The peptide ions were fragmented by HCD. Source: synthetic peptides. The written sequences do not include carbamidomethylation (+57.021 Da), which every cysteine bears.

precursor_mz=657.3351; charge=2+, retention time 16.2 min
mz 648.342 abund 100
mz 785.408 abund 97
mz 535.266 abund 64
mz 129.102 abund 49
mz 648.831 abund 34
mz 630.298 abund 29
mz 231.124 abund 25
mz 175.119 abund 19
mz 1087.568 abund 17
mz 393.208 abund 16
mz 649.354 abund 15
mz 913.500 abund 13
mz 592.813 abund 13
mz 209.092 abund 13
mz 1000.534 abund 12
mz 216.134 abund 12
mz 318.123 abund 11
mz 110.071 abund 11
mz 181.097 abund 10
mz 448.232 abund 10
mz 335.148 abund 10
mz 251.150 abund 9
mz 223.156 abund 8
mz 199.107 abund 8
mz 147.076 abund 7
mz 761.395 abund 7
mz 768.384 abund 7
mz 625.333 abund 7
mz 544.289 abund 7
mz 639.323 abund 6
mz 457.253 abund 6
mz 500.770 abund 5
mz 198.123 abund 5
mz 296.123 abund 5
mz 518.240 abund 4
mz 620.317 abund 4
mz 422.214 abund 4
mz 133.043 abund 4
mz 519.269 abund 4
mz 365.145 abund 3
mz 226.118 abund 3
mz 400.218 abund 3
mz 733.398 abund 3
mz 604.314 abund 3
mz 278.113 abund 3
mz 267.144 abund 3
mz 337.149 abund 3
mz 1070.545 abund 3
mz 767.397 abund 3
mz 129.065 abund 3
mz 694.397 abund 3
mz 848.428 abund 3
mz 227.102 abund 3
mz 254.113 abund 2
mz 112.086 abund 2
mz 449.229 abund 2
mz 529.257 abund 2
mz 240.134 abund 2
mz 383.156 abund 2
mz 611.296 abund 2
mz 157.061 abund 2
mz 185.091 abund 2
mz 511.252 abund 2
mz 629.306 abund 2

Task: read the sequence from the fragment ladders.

Charge 2+ and m/z 657.3351 put the neutral mass of the precursor at 1312.656 Da.

We read the y series from the C-terminus, starting from water plus a proton (19.018):
y1 175.119: +156.101 = R
y2 335.148: +160.029 = C(+57.02)
y3 448.232: +113.084 = L/I
y4 535.266: +87.034 = S
y5 648.342: +113.076 = L/I
y6 785.408: +137.066 = H
y7 913.500: +128.092 = K
y8 1000.534: +87.034 = S
y9 1087.568: +87.034 = S
From the last y ion to the whole peptide (MH+): 226.09 = a gap that could be E + P

b ladder as read from the N-terminus, with a proton (1.007) as the base:
b2 227.102: +226.095 = a gap that could be E + P
b 529.257: +302.155 = an unresolved gap

Reading, N- to C-terminus: <gap 226.095>SSKHLSLCR (unresolved stretches are given as masses). Mass does not tell L from I, so L stands for either.

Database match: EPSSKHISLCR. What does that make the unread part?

EP accounts for the 226.095 gap (calc. 226.095).
Whole peptide: calculated 1312.656 Da, measured 1312.656.

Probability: 99%
Labelled peaks: [(175.119, "y1"), (335.148, "y2"), (448.232, "y3"), (535.266, "y4"), (648.342, "y5"), (785.408, "y6"), (393.208, "y6++"), (913.500, "y7"), (457.253, "y7++"), (1000.534, "y8"), (500.770, "y8++"), (1087.568, "y9"), (544.289, "y9++"), (592.813, "y10++"), (227.102, "b2"), (529.257, "b5"), (318.123, "y2-NH3"), (518.240, "y4-NH3"), (767.397, "y6-H2O"), (768.384, "y6-NH3"), (1070.545, "y9-NH3"), (209.092, "b2-H2O"), (296.123, "b3-H2O"), (383.156, "b4-H2O"), (511.252, "b5-H2O"), (761.395, "b7-H2O"), (848.428, "b8-H2O"), (199.107, "a2"), (185.091, "PS internal"), (198.123, "SK-H2O internal"), (216.134, "SK internal"), (223.156, "HI-CO internal"), (251.150, "HI internal"), (400.218, "PSSK internal"), (110.071, "immonium H"), (112.086, "immonium R-NH3"), (133.043, "immonium C(cam)")]